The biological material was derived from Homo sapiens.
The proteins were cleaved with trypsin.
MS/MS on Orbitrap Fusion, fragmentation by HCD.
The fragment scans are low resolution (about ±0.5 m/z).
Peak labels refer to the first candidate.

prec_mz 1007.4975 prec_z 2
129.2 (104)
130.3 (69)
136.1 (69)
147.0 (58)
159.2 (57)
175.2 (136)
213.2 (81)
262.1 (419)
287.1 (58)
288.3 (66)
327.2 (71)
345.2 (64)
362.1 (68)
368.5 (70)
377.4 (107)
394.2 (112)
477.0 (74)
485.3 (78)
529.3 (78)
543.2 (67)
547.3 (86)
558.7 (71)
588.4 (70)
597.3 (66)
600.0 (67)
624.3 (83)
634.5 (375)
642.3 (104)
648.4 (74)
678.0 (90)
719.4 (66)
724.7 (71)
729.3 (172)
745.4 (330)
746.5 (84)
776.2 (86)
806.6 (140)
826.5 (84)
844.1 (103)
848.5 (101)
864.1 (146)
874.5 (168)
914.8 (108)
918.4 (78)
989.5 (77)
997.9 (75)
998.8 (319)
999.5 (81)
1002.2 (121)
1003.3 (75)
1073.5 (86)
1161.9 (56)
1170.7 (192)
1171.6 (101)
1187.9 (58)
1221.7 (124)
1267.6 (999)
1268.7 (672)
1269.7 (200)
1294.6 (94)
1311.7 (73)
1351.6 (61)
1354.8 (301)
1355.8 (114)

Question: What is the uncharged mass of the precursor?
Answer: It comes to 2012.980 Da, via (m/z − 1.00728) × 2.

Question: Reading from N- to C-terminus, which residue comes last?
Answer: Arginine (R)

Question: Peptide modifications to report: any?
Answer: No, there is none to report.

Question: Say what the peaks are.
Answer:
175.2 y1 +R
262.1 y2 +S
377.4 y3 +D
648.4 y6 +LAS
745.4 y7 +P
874.5 y8 +E
1073.5 y10 +AK
1170.7 y11 +P
1267.6 y12 +P
634.5 y12^2
1354.8 y13 +S
678.0 y13^2
806.6 y16^2 +GSL
864.1 y17^2 +D
914.8 y18^2 +T
288.3 b2 +WT
547.3 b5 +DGS
776.2 b15^2
529.3 b5-H2O
642.3 b6-H2O
729.3 b7-H2O
826.5 b8-H2O
719.4 a7
998.8 precursor-H2O^2
746.5 y7 isotope
1171.6 y11 isotope
1268.7 y12 isotope
1355.8 y13 isotope

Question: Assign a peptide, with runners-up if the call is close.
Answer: WTDGSLSPPAKEPLASDSR
Conf.: confident, 99%

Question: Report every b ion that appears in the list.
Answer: b2, b5 and b15.

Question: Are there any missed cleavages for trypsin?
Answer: The count is 1, after K11.

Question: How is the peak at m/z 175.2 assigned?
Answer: That's y1 at m/z 175.2, in other words the last residue (R), charge 1+.